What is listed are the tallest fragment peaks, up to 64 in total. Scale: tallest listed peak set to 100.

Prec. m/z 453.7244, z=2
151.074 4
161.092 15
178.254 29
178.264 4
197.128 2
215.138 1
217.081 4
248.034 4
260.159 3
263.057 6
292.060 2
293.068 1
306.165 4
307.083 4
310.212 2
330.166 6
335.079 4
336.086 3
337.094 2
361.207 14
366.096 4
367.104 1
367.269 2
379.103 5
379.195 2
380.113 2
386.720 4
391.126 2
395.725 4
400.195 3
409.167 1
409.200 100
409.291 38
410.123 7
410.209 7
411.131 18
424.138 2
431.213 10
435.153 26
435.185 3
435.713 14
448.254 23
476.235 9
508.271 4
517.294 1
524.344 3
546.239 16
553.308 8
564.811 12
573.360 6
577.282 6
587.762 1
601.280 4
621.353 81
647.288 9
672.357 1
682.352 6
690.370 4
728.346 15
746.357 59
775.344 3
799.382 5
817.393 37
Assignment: SEITDTVAA
Confidence: confident
Modifications: none; Calculated monoisotopic mass: 905.4342 Da; Precursor error: +0.1 ppm; Cleavages seen: 7 of 8; Precursor neutral mass: 905.434 Da
Assigned peaks: 161.092 [y2]; 217.081 [b2]; 260.159 [y3]; 330.166 [b3]; 361.207 [y4]; 431.213 [b4]; 476.235 [y5]; 546.239 [b5]; 577.282 [y6]; 647.288 [b6]; 672.357 [y7-H2O]; 690.370 [y7]; 728.346 [b7-H2O]; 746.357 [b7]; 799.382 [b8-H2O]; 817.393 [b8]

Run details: Species: Homo sapiens. Experimental condition: material: brain tumor tissue; clinical group: medulloblastoma; extract: HLA class I immunoprecipitation (W6/32). A protease was not used on the sample before the peptides were measured. Instrument: Orbitrap Fusion Lumos (fragmentation by CID).